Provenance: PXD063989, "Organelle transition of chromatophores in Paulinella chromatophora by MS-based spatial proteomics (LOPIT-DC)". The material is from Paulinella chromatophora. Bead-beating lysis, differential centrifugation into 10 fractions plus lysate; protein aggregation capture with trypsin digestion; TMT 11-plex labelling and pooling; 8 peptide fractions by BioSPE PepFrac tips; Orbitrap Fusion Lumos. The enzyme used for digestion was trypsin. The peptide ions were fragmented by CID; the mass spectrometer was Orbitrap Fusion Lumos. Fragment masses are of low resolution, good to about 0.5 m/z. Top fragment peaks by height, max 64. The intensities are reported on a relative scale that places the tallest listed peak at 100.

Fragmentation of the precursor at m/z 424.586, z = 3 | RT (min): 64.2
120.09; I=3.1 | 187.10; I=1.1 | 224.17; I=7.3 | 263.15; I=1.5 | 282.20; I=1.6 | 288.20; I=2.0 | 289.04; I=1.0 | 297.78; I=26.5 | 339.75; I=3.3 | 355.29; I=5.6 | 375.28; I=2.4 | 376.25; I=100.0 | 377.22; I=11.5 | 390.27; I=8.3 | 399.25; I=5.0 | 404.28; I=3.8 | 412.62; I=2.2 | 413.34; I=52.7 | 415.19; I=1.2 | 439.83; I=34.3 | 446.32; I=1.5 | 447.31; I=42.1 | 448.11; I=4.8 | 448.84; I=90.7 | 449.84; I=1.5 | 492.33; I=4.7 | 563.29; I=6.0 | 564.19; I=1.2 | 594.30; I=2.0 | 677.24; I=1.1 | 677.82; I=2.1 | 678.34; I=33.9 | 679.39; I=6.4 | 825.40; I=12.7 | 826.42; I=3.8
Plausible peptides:
1. [+229.1629]-YVADFAK[+229.1629] [0.99]
Monoisotopic mass: 1270.7327 Da
Explained intensity: 92%
Bonds covered: 5 of 6
Order taken from the database: Y1-V2
Annotation: immonium F 120.09, y2++ 224.17, y3++ 297.78, b4++ 339.75, y4++ 355.29, y1 376.25, y1 isotope 377.22, b5-H2O++ 404.28, b5++ 413.34, b6-H2O++ 439.83, y2 447.31, b6++ 448.84, b2 492.33, b3 563.29, b3 isotope 564.19, y3 594.30, b4 678.34, b4 isotope 679.39, b5 825.40, b5 isotope 826.42